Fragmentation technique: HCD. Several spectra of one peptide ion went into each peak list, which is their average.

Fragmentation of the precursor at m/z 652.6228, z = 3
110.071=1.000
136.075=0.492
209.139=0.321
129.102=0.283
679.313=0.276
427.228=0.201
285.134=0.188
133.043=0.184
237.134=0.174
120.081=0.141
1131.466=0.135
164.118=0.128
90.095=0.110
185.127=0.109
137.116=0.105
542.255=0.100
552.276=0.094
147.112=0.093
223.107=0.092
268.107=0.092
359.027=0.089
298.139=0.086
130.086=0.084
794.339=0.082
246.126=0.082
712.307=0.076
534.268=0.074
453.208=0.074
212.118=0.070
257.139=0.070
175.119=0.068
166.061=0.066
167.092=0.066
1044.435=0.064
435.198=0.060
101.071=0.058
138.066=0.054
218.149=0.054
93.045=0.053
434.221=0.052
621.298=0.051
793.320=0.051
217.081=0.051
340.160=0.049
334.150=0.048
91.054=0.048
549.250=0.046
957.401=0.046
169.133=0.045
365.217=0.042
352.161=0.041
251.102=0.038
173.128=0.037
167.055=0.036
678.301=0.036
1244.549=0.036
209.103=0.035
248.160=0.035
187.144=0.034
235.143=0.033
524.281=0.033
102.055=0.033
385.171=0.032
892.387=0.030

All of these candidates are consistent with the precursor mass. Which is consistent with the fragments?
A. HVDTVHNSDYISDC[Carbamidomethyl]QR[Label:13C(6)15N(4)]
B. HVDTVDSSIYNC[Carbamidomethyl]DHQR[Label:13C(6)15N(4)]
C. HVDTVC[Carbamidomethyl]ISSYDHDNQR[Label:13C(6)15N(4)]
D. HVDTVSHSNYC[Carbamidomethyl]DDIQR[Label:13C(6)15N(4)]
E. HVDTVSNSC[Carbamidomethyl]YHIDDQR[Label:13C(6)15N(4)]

C; HVDTVC[Carbamidomethyl]ISSYDHDNQR[Label:13C(6)15N(4)]. The counts of b and y ions that match are 5 for A, 6 for B, 15 for C, 5 for D and 5 for E.

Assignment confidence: 99%
Peaks accounted for: imm(Q) (101.071) | imm(H) (110.071) | imm(C(cam)) (133.043) | imm(Y) (136.075) | y1 (185.127) | a2 (209.139) | int(DT) (217.081) | int(SY-CO) (223.107) | b2 (237.134) | int(SY) (251.102) | b3-H2O (334.150) | y5²⁺ (340.160) | b3 (352.161) | y3 (427.228) | b4-H2O (435.198) | b4 (453.208) | a5 (524.281) | b5-H2O (534.268) | y4 (542.255) | b5 (552.276) | y5 (679.313) | b6 (712.307) | y6 (794.339) | y7 (957.401) | y8 (1044.435) | y9 (1131.466) | y10 (1244.549)